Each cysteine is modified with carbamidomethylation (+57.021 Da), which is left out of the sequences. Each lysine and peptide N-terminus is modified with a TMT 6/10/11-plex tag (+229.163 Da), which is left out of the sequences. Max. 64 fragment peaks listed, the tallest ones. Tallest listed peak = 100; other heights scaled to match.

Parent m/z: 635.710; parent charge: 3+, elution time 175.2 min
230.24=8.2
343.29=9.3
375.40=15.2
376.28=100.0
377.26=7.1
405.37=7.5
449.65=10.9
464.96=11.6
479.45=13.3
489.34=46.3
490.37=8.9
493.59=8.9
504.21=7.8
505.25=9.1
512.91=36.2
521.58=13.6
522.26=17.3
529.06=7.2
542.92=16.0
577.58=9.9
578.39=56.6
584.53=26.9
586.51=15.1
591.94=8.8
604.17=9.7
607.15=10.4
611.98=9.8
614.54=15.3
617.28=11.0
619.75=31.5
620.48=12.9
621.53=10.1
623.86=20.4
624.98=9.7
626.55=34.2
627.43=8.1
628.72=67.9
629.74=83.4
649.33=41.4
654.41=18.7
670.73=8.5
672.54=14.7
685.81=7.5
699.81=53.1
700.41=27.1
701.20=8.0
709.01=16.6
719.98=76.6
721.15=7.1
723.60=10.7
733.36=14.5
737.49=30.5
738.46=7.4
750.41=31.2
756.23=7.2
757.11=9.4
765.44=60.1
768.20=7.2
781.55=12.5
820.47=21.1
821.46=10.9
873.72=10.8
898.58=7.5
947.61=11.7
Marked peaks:
y1 376.28
y2 489.34
y3 649.33
y4 750.41
y7 2+ 504.21
y10 2+ 611.98
b1 343.29
b4 626.55
b8 898.58
b9 2+ 493.59
b10 2+ 522.26
b11 2+ 578.39
b12 2+ 628.72
b13 2+ 709.01
b14 2+ 765.44
y4-NH3 733.36
b7-H2O 2+ 405.37
b10-H2O 2+ 512.91
b13-H2O 2+ 699.81
p-H2O 3+ 629.74
y1 isotope 377.26
y2 isotope 490.37
b4 isotope 627.43
Proposed peptide: IAVIGSGASGLTCIK
Confidence in the match: high
Explained intensity: 55%; Cleavages seen: 10 of 14; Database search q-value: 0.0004; Precursor neutral mass: 1904.108 Da; Residues the ladder does not order: A2-I4, S6-A8

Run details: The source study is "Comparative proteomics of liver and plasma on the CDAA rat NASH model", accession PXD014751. Source species: Rattus norvegicus. Sample details: strain: Han Wistar (RjHan:WI); time: 12 weeks on diet; diet: CDAA and CSAA animals mixed in one TMT plex. Digested with trypsin. Fragmentation was carried out by CID, with Orbitrap Fusion Lumos as the instrument. Expect fragment mass errors of up to 0.5 m/z.